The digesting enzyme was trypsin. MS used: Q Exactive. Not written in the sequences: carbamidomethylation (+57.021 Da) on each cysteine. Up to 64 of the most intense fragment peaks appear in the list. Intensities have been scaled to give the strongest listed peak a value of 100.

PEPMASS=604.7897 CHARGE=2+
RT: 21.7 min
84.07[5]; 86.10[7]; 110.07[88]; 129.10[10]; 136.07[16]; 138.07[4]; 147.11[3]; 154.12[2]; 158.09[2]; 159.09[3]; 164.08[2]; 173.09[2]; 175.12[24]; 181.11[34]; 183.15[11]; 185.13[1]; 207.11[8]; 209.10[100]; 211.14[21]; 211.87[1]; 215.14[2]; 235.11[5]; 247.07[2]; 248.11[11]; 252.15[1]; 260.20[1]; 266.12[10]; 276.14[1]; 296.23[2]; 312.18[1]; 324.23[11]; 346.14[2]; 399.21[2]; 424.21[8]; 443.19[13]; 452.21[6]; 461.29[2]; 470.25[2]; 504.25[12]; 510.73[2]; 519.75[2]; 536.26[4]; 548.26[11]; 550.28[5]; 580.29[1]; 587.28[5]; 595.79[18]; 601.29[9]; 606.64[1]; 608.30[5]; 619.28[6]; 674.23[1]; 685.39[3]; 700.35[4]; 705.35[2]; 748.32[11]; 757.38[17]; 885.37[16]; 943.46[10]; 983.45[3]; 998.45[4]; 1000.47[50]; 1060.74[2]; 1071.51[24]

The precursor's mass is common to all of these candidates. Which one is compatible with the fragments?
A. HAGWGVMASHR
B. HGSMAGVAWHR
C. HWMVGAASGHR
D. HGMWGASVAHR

A; HAGWGVMASHR.

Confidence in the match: 0.99
Fragment matches: 110.07 = immonium H, 158.09 = y1-NH3, 175.12 = y1, 181.11 = a2, 209.10 = b2, 248.11 = b3-H2O, 266.12 = b3, 312.18 = y2, 399.21 = y3, 424.21 = a4, 452.21 = b4, 470.25 = y4, 536.26 = y10^2+, 595.79 = parent-H2O^2+, 601.29 = y5, 608.30 = b6, 700.35 = y6, 757.38 = y7, 943.46 = y8, 983.45 = y9-NH3, 1000.47 = y9, 1071.51 = y10